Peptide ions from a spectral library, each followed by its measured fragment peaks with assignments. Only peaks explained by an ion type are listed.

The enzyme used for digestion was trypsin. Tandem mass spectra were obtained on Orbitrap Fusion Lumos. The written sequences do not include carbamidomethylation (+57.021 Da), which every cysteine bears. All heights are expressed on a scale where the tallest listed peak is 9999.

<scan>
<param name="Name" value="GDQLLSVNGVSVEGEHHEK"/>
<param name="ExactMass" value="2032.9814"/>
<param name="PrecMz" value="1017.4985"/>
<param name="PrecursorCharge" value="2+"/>
<mz>101.071 110.071 173.056 214.155 242.150 244.092 267.109 273.118 275.125 283.104 284.087 286.139 301.114 386.203 413.214 414.197 499.288 527.280 550.272 614.312 679.320 736.335 865.377 964.440 1033.472 1051.475 1150.539 1189.554 1207.570 1303.609 1304.571 1321.609 1420.683 1489.689 1507.708 1603.772 1620.797</mz>
<intensity>3386 521 1579 530 701 745 910 566 965 857 568 555 9999 1881 2364 4963 950 779 4240 508 524 4160 2563 1181 663 6742 964 498 4392 545 1532 7011 2118 1662 6293 455 2121</intensity>
<annotation>"imm Q" "imm H" "b2" "int. QL-CO" "int. QL" "int. DQ" "int. EH" "a3" "int. HH" "b3-H2O" "b3-NH3" "int. VEG" "b3" "a4" "y3" "b4" "a5" "b5" "y4" "b6" "y5" "y6" "y7" "y8" "y9-H2O" "y9" "y10" "y11-H2O" "y11" "y12-H2O" "y12-NH3" "y12" "y13" "y14-H2O" "y14" "b16-H2O" "y15"</annotation>
</scan>
Estimated probability: 99%

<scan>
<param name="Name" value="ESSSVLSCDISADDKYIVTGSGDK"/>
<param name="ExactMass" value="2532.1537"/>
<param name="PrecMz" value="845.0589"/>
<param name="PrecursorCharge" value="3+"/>
<mz>129.102 147.113 159.112 187.107 189.087 199.071 201.123 217.082 248.070 262.139 276.064 286.103 319.160 363.096 373.134 406.193 463.214 472.203 476.180 564.262 663.331 776.413 939.478 1067.573 1182.599 1297.622 1368.657 1455.692 1568.778 1683.807 1843.830 1912.851 1930.864 2043.948</mz>
<intensity>1587 1089 975 1171 1575 2379 1388 1258 1588 934 2751 1525 1686 6772 3618 1470 4660 2230 4126 8485 6450 4028 3725 1566 2732 2820 3152 9394 2973 2842 4052 1362 9999 8964</intensity>
<annotation>"y1-H2O" "y1" "int. SV-CO" "int. SV" "a2" "b2-H2O" "int. LS" "b2" "int. SC" "y2" "int. CD" "b3-H2O" "y3" "int. SCD" "b4-H2O" "y4" "y5" "b5-H2O" "int. LSCD" "y6" "y7" "y8" "y9" "y10" "y11" "y12" "y13" "y14" "y15" "y16" "y17" "y18-H2O" "y18" "y19"</annotation>
</scan>
Estimated probability: 99%

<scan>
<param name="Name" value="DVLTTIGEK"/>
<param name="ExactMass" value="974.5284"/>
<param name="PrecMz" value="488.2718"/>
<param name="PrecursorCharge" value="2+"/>
<mz>129.102 130.086 147.113 187.107 187.142 197.128 215.102 215.138 258.145 276.153 298.174 300.155 316.186 328.186 333.177 373.207 381.219 401.202 446.259 529.299 547.307 630.347 648.355 743.429 761.438</mz>
<intensity>423 171 568 9999 699 238 2612 751 182 274 745 166 133 265 2241 171 140 182 1190 159 2107 306 4628 889 6723</intensity>
<annotation>"y1-H2O" "y1-NH3" "y1" "a2" "int. LT-CO" "int. LT-H2O" "b2" "int. LT" "y2-H2O" "y2" "int. LTT-H2O" "int. IGE" "int. LTT" "b3" "y3" "int. TTIG" "y7++" "int. TIGE" "y4" "y5-H2O" "y5" "y6-H2O" "y6" "y7-H2O" "y7"</annotation>
</scan>
Estimated probability: 99%